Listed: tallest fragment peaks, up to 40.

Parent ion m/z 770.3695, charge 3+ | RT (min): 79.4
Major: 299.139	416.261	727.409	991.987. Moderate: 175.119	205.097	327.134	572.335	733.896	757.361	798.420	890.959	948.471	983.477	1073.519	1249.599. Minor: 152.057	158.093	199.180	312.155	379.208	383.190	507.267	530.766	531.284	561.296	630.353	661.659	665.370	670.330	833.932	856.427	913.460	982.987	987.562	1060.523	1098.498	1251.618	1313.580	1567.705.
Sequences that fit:
- YYSDNAEHADRFIPVDAVAR (confident)
PTMs: none; Calculated monoisotopic mass: 2308.0873 Da; Error: -0.3 ppm; Cleavages seen: 15 of 19; Organism: Ruegeria pomeroyi; Neutral mass: 2308.087 Da; Order not fixed by the main ion series: A9-D10, F12-I13, A17-A19
Peak labels: 991.987 is y18++; 299.139 is a2; 416.261 is y4; 727.409 is y7; 175.119 is y1; 890.959 is y16++; 733.896 is y13++; 948.471 is y17++; 1073.519 is y19++; 327.134 is b2; 572.335 is y10++; 983.477 is y18-NH3++; 798.420 is y14++; 833.932 is y15++; 531.284 is y5; 665.370 is y12++; 630.353 is y6; 987.562 is y9; 312.155 is int. PVD; 383.190 is int. PVDA; 982.987 is y18-H2O++; 158.093 is y1-NH3; 661.659 is y18+++

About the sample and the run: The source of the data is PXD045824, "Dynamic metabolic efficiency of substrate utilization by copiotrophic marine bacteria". Organisms in this study: Alteromonas macleodii and Ruegeria pomeroyi DSS-3. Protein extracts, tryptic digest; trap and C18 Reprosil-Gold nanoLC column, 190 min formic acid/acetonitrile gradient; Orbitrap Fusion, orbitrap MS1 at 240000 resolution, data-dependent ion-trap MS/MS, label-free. Experimental condition: strain: DSS-3; material: cells; medium: glucose + acetate. Digestion: trypsin. Instrument of acquisition: Orbitrap Fusion.